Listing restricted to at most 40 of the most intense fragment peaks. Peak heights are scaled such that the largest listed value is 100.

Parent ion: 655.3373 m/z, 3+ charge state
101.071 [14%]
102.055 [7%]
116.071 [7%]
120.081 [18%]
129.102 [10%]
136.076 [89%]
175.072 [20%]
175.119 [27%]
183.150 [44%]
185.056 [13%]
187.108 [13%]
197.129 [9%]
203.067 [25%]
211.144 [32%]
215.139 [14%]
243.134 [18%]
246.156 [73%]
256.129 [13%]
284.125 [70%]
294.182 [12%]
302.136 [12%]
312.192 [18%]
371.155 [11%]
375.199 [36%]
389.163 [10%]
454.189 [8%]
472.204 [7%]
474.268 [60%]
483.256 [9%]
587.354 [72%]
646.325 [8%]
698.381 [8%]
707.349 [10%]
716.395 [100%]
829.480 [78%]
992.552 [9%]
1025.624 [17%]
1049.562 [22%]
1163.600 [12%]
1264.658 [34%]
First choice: DSVSTPLTNGYIEIVEAR
Reliability: 0.99
Close rivals: n/a
Formula: C85H138N22O31 | Calculated mass: 1962.9898 Da | Precursor mass error: +0.1 ppm | Cleavages seen: 14 of 17 | Taxon: Bacillus subtilis | Precursor neutral mass: 1962.990 Da | Stretches of unproven order: D1-S2, T5-L7
What each peak is:
* 102.06 = Imm-E
* 136.08 = Imm-Y
* 175.07 = a2
* 175.12 = y1
* 183.15 = int. PL-28
* 185.06 = b2-18
* 187.11 = int. SV
* 197.13 = int. LT-18
* 203.07 = b2
* 211.14 = int. PL
* 215.14 = int. LT
* 243.13 = int. IE
* 246.16 = y2
* 284.13 = b3-18
* 294.18 = y5^2
* 302.14 = b3
* 312.19 = int. TPL
* 371.16 = b4-18
* 375.20 = y3
* 389.16 = b4
* 472.20 = b5-18
* 474.27 = y4
* 483.26 = int. PLTNG
* 587.35 = y5
* 646.33 = int. PLTNGY
* 698.38 = y6-18
* 716.40 = y6
* 829.48 = y7
* 992.55 = y8
* 1049.56 = y9
* 1163.60 = y10
* 1264.66 = y11

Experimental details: The sample analysed here came from Bacillus subtilis subsp. subtilis str. 168. Proteins were proteolysed with trypsin. Note that the instrument was Q Exactive.